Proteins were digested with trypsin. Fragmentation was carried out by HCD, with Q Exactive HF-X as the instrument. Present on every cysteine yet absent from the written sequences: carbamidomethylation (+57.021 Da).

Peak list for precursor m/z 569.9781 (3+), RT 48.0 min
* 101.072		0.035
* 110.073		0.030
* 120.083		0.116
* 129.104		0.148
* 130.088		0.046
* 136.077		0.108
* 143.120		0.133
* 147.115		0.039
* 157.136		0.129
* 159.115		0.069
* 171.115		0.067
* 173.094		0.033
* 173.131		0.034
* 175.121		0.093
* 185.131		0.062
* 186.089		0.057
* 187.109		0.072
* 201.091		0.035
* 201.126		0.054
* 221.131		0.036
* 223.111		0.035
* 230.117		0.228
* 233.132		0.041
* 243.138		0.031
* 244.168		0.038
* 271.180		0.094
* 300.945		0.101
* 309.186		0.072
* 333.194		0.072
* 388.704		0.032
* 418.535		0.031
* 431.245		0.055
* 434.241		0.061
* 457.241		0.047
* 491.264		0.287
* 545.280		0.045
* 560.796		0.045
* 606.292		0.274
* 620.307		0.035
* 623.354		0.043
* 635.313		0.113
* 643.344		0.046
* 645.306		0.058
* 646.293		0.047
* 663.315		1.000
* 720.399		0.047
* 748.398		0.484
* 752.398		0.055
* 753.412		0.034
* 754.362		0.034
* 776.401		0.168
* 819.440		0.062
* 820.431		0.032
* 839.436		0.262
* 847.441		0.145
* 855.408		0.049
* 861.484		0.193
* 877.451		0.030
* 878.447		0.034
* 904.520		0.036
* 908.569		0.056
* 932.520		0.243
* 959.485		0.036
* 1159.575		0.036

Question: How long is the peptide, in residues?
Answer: Peptide length = 16 residues.

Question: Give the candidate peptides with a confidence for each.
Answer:
1) KYDVEIIAIGN[+0.9840]GTASR, probability 99%

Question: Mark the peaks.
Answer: 136.077 immonium Y, 143.120 int. IG-28, 157.136 int. IA-28, 171.115 int. IG, 173.094 int. TA, 175.121 y1, 185.131 int. IA, 230.117 int. GTA, 243.138 int. EI, 333.194 y3, 388.704 y8^2, 431.245 b7^2, 434.241 y4, 491.264 y5, 606.292 y6, 635.313 b5, 645.306 y7-18, 646.293 y7-17, 663.315 y7, 720.399 a6, 748.398 b6, 776.401 y8, 847.441 y9, 861.484 b7, 904.520 a8, 932.520 b8